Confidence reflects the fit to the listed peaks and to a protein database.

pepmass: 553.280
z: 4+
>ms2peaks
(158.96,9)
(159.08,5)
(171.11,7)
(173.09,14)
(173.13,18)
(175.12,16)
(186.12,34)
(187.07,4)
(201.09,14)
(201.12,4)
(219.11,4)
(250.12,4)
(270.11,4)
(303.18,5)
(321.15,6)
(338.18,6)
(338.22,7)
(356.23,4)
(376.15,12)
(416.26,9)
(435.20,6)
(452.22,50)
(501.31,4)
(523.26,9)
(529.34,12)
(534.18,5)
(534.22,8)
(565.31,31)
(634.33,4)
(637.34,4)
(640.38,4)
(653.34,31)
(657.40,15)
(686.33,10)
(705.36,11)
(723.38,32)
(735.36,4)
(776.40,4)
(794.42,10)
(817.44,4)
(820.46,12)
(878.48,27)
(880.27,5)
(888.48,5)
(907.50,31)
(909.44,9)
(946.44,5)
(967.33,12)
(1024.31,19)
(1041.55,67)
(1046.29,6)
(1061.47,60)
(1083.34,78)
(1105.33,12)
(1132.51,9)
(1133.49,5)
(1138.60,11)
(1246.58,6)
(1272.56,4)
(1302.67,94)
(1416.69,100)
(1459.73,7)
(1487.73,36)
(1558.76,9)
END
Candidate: GLGKPGRPDYPYDAASLNYR
Assignment confidence: 0.99
Modifications: none
Formula: C99H148N28O30
Share of listed intensity explained: 52%
Cleavages seen: 13 of 19
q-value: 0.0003
Protein match: Putative succinate dehydrogenase/fumarate reductase (sdhC, A0A060HLL6)
Location: 102-121
Protein's organism: Nitrososphaera viennensis
Observed mass: 2209.091 Da
Peak annotations:
159.08,internal-AS
171.11,b(2)
173.13,internal-SL-CO
175.12,y(1)
186.12,internal-GK
187.07,internal-DA
201.12,internal-SL
321.15,y(2)-NH3
338.18,y(2)
338.22,b(4)-H2O
356.23,b(4)
376.15,internal-PDY
435.20,y(3)-NH3
452.22,y(3)
523.26,internal-PGRPD
565.31,y(4)
634.33,y(5)-H2O
686.33,internal-PGRPDY
705.36,y(6)-H2O
723.38,y(6)
735.36,b(14)-H2O^2+
776.40,y(7)-H2O
794.42,y(7)
878.48,b(9)
909.44,y(8)
1041.55,b(10)
1138.60,b(11)
1416.69,b(13)
1459.73,a(14)
1487.73,b(14)
1558.76,b(15)

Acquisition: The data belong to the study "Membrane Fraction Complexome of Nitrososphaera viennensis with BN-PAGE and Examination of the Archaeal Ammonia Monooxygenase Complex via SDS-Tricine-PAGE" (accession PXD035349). The sample originates from Nitrososphaera viennensis EN76. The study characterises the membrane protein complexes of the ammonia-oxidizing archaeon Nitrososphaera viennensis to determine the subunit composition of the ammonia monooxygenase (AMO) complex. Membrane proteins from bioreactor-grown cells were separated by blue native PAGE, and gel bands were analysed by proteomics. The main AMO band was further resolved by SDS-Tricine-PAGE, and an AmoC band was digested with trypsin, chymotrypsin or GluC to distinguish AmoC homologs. Experimental condition: strain: EN76; material: membrane fraction; medium: freshwater medium with ammonium chloride and pyruvate; setting: continuous bioreactor culture; extract: n-dodecyl-beta-D-maltoside solubilised membrane proteins, gel bands. Peptides were produced with trypsin as the protease. Measurements were performed with Q Exactive HF as the instrument. Charge deconvolution was applied to those fragments whose charge was readable.